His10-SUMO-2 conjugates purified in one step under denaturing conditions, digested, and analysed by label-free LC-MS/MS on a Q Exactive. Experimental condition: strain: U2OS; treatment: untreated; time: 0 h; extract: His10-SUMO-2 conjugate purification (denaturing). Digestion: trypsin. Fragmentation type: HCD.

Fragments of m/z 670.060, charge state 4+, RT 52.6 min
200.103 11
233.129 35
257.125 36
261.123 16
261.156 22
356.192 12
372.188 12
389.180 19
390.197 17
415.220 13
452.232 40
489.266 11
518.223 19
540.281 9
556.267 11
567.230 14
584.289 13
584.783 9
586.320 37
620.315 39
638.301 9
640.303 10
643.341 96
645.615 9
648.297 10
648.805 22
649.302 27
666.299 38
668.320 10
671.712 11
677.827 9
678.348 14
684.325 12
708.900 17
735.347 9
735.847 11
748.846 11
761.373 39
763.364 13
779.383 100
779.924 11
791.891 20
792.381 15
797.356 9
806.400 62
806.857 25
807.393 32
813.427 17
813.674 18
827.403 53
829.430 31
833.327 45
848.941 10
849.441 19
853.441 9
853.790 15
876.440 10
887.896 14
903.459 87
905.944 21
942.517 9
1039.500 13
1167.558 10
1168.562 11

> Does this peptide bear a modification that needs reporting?
No modification to report.

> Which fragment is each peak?
233.13 PY-CO internal | 261.12 PY internal | 261.16 y2 | 372.19 y3-H2O | 389.18 PYQ internal | 390.20 y3 | 452.23 y8++ | 489.27 y4 | 518.22 PYQE internal | 567.23 b4 | 586.32 y5 | 638.30 a5 | 643.34 y6 | 648.81 b10++ | 649.30 b10++ isotope | 666.30 b5 | 684.33 b11++ | 748.85 b12++ | 761.37 b6-H2O | 779.38 b6 | 797.36 b13-H2O++ | 806.40 y7 | 876.44 b7 | 887.90 b14++ | 903.46 y8 | 1039.50 b8 | 1167.56 b9 | 1168.56 b9 isotope

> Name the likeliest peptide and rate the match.
EYHHVLPYQEAEDYPYGPVENK
How sure: 0.99

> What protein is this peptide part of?
Nucleosome-remodeling factor subunit BPTF (BPTF, Q12830), residues 339 to 360.

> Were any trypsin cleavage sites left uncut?
Zero missed sites.

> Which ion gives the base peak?
That peak, m/z 779.383, is b6: the first 6 residues (EYHHVL), charge 1+.

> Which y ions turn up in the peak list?
y2, y3, y4, y5, y6, y7 and y8.